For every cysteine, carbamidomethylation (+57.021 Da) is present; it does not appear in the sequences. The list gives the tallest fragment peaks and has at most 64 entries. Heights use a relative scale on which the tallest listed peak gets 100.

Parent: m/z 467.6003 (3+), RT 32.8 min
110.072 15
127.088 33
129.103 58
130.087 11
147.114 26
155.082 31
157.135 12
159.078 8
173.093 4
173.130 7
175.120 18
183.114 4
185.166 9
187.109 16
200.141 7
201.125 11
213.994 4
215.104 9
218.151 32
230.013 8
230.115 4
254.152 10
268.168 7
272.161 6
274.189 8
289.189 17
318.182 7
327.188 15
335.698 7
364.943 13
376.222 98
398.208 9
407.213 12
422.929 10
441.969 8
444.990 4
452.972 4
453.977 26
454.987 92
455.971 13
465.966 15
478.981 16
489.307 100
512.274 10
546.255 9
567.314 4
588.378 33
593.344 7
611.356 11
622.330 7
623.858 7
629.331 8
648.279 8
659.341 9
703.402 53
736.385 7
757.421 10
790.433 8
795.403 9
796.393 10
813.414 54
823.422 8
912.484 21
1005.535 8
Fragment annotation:
a2 127.088
y1-H2O 129.103
y1-NH3 130.087
y1 147.114
b2 155.082
int(SA) 159.078
int(DV-CO) 187.109
y2-H2O 200.141
y2-NH3 201.125
int(DV) 215.104
y2 218.151
int(SAA) 230.115
b3 268.168
y3-NH3 272.161
y3 289.189
y4 376.222
b8-H2O++ 398.208
b8++ 407.213
y5 489.307
y11++ 567.314
y6 588.378
b6-H2O 593.344
b6 611.356
y12++ 623.858
y7 703.402
y8 790.433
b8-H2O 795.403
b8-NH3 796.393
b8 813.414
b9 912.484
y10 1005.535
Top candidate: GPLKNTSDVISAAK
Reliability: firm
Lower-ranked matches: none in contention
Formula: C60H105N17O21
Theoretical neutral mass: 1399.7671 Da
Mass error: +8.5 ppm
Share of listed intensity explained: 64%
Backbone bonds with an ion: 11 of 13
Source protein: Catenin alpha-1 (CTNNA1, P35221)
Location: 734-747
Organism: Homo sapiens
Precursor neutral mass: 1399.779 Da
Order taken from the database: G1-P2, N5-T6

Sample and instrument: Taxon: Homo sapiens. The proteins had been digested by trypsin. Fragmentation type: HCD.